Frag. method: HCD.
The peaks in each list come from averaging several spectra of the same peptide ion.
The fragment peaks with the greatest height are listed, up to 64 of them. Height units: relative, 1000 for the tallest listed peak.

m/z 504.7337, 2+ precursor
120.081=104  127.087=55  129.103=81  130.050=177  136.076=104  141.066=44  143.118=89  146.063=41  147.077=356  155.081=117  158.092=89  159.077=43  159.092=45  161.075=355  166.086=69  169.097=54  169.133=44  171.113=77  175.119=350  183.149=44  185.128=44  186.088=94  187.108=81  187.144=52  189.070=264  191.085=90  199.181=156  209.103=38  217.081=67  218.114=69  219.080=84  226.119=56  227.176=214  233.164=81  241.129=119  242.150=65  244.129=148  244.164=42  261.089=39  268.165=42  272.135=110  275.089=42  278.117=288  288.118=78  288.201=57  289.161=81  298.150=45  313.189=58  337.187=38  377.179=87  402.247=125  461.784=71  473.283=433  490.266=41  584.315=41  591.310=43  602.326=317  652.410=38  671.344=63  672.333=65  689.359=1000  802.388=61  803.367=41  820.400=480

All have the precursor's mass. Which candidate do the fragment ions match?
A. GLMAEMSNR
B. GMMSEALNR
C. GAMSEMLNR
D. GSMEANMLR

Answer: B
Ion matches (b and y): 3 for A, 8 for B, 3 for C and 2 for D.

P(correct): 0.99
Assigned peaks:
158.092 y1-NH3
161.075 a2
175.119 y1
185.128 internal AL
189.070 b2
191.085 internal MS-CO
217.081 internal SE
219.080 internal MS
272.135 y2-NH3
288.118 internal SEA
289.161 y2
402.247 y3
473.283 y4
584.315 y5-H2O
602.326 y5
671.344 y6-H2O
672.333 y6-NH3
689.359 y6
802.388 y7-H2O
803.367 y7-NH3
820.400 y7